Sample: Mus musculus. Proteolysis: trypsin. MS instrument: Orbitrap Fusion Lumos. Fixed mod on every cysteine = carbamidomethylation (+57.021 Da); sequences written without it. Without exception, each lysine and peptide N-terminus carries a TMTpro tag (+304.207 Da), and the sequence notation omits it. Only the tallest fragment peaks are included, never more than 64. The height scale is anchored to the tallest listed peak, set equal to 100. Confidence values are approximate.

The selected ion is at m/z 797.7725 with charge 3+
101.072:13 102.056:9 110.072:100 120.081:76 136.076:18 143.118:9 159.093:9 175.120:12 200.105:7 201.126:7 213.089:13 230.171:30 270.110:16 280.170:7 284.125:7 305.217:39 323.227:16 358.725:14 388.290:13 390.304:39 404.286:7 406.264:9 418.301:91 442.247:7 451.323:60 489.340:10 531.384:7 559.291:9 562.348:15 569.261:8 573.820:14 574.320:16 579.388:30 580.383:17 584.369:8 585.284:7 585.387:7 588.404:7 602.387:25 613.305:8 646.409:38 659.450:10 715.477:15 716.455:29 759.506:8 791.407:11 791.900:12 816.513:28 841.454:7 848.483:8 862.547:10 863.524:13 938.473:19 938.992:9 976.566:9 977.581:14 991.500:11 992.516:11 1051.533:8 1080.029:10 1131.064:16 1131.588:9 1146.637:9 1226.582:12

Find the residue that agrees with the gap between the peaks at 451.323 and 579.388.
The step is 128.065; glutamine (Q) has residue mass 128.059 and matches it.

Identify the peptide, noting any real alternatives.
#1 LPSLFNPGDPDAFHQK [secure]

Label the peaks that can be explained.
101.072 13 imm. Q
102.056 9 ?
110.072 100 imm. H
120.081 76 imm. F
136.076 18 ?
143.118 9 ?
159.093 9 ?
175.120 12 ?
200.105 7 ?
201.126 7 int(SL)
213.089 13 int(DP)
230.171 30 ?
270.110 16 int(PGD)
280.170 7 ?
284.125 7 int(PDA)
305.217 39 whole tag
323.227 16 ?
358.725 14 y3 2+
388.290 13 ?
390.304 39 a1
404.286 7 ?
406.264 9 ?
418.301 91 b1
442.247 7 ?
451.323 60 y1
489.340 10 ?
531.384 7 ?
559.291 9 int(PSLFN)
562.348 15 y2-NH3
569.261 8 ?
573.820 14 y7 2+
574.320 16 y7 2+ 13C
579.388 30 y2
580.383 17 ?
584.369 8 b3-H2O
585.284 7 ?
585.387 7 ?
588.404 7 ?
602.387 25 b3
613.305 8 ?
646.409 38 ?
659.450 10 ?
715.477 15 b4
716.455 29 y3
759.506 8 ?
791.407 11 ?
791.900 12 ?
816.513 28 ?
841.454 7 ?
848.483 8 ?
862.547 10 b5
863.524 13 y4
938.473 19 ?
938.992 9 y14 2+
976.566 9 b6
977.581 14 ?
991.500 11 ?
992.516 11 ?
1051.533 8 ?
1080.029 10 ?
1131.064 16 ?
1131.588 9 ?
1146.637 9 y7
1226.582 12 ?

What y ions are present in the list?
y1, y2, y3, y4, y7 and y14.

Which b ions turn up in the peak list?
b1, b3, b4, b5 and b6.